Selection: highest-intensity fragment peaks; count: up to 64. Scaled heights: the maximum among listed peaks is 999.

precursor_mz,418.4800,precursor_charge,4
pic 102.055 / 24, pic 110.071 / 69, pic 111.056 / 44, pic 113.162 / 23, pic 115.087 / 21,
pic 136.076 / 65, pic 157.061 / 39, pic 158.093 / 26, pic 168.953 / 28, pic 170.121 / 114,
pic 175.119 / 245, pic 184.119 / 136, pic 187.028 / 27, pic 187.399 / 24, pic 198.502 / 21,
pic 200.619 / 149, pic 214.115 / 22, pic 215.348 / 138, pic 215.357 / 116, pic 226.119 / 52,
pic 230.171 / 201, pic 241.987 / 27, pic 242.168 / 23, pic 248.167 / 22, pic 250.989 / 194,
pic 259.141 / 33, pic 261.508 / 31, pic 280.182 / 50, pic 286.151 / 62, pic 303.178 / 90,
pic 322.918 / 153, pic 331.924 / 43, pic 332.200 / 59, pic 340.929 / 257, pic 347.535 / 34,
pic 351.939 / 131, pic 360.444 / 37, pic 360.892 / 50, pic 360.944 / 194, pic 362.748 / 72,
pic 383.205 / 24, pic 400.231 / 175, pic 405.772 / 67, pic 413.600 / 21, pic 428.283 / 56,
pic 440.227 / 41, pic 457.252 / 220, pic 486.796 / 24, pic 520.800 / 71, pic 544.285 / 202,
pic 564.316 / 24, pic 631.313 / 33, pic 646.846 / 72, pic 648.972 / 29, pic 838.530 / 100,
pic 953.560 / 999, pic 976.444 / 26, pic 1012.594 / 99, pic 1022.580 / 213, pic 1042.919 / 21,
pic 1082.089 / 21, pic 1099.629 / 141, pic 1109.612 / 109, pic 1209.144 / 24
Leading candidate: [TMT6plex]-HK[TMT6plex]GGDSSSGPQR (0.99)
Mods: a TMT 6/10/11-plex tag on the N-terminus and a TMT 6/10/11-plex tag on K2
Elemental formula: C63[13C]8H117N21[15N]2O23
Monoisotopic mass: 1669.8902 Da
Share of listed intensity explained: 57%
Backbone bonds with an ion: 10 of 11
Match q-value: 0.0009
Organism: Homo sapiens
Order not fixed by the main ion series: none
Peaks accounted for:
  110.071 imm. H
  158.093 y1-17
  175.119 y1
  184.119 b1(2+)
  200.619 y3(2+)
  226.119 int. PQ
  230.171 intact tag
  242.168 b2(3+)
  280.182 b4(3+)
  286.151 y2-17
  303.178 y2
  347.535 b6(3+)
  362.748 b2(2+)
  383.205 y3-17
  400.231 y3
  440.227 y4-17
  457.252 y4
  520.800 b6(2+)
  544.285 y5
  564.316 b7(2+)
  631.313 y6
  838.530 b4
  953.560 b5
  1022.580 b6-18
  1109.612 b7-18

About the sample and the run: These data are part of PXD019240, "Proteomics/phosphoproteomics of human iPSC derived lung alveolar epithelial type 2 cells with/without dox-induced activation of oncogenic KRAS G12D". Sample organism: Homo sapiens. Proteins were subjected to digestion with trypsin. Spectrometer: Q Exactive HF-X. Fragments with a clear isotope pattern were recalculated as singly charged ions.